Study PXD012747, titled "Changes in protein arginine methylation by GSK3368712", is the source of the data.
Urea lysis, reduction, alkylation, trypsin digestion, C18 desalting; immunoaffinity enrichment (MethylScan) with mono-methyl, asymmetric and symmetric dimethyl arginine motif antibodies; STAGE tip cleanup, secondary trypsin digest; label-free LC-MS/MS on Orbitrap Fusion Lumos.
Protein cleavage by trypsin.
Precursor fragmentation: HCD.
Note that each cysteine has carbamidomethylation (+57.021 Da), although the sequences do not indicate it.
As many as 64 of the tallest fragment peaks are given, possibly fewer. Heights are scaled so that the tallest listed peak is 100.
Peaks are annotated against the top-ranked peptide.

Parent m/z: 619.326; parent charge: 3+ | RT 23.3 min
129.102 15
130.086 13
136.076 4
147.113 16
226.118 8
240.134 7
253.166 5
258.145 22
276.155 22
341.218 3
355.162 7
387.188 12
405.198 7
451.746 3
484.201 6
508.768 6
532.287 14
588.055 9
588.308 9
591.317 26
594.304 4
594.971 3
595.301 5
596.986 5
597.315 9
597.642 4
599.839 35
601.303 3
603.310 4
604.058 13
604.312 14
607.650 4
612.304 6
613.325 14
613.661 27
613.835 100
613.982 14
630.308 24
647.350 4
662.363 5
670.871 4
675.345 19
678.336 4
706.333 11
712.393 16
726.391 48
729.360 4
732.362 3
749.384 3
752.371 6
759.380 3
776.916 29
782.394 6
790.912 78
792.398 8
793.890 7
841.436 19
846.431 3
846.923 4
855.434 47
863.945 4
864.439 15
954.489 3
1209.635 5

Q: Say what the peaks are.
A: 129.102 y1-H2O | 130.086 y1-NH3 | 147.113 y1 | 226.118 int PQ | 253.166 b2-NH3 | 258.145 y2-H2O | 276.155 y2 | 355.162 int PQE | 387.188 y3-H2O | 405.198 y3 | 451.746 b7^2 | 484.201 int PQEE | 508.768 b9^2 | 591.317 y11^2 | 612.304 y5-H2O | 613.325 prec-H2O^3 | 613.661 prec-H2O^3 13C | 613.835 b11^2 | 630.308 y5 | 647.350 a5 | 662.363 b12^2 | 675.345 b5 | 726.391 b13^2 | 732.362 b6 | 782.394 b14-NH3^2 | 790.912 b14^2 | 793.890 y14^2 | 846.431 b15-H2O^2 | 846.923 b15-NH3^2 | 855.434 b15^2 | 954.489 y9 | 1209.635 b11-NH3

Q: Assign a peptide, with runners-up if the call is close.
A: LREFEGR[+14.0157]GGPLPQEEK
Confidence in the match: high, 99%

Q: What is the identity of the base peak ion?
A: The m/z 613.835 peak is b11^2, meaning the first 11 residues (LREFEGRGGPL), charge 2+.

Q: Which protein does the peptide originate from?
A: pre-mRNA 3' end processing protein WDR33 (WDR33, Q9C0J8), residues 1029 to 1044.

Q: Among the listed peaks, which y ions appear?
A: y1, y2, y3, y5, y9, y11 and y14.